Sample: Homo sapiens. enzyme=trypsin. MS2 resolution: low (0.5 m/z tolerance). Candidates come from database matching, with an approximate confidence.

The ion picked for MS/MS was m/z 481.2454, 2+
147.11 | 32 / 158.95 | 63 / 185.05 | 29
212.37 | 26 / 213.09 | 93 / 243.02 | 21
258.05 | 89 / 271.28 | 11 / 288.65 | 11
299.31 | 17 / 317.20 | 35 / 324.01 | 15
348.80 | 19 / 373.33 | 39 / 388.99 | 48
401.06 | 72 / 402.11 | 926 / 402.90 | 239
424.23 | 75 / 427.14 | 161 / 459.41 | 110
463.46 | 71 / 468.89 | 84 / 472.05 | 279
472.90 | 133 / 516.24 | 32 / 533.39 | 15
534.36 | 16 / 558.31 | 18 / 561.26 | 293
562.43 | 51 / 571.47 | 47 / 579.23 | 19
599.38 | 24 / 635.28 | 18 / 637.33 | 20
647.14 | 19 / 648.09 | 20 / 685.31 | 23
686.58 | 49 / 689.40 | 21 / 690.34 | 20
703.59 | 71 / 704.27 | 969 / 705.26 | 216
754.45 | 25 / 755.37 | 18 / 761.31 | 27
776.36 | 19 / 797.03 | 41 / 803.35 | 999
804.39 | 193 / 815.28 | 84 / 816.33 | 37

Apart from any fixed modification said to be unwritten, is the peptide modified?
Yes, this peptide carries methylation on E4.

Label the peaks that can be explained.
147.11	y1
317.20	y3
561.26	y5
704.27	y6
803.35	y7
402.11	y7++
158.95	b2
258.05	b3
401.06	b4
516.24	b5
815.28	b8
243.02	y2-NH3
472.05	parent-H2O++
562.43	y5 isotope
705.26	y6 isotope
804.39	y7 isotope
816.33	b8 isotope

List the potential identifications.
{"SAVE(me)DEGLK": "strong, 90%"}

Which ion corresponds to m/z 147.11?
m/z 147.11: y1, the last residue (K), charge 1+.

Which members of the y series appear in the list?
y1, y3, y5, y6 and y7.

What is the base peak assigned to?
The ion y7 gives the peak at m/z 803.35; it corresponds to the last 7 residues (VEDEGLK), charge 1+.

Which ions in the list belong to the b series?
b2, b3, b4, b5 and b8.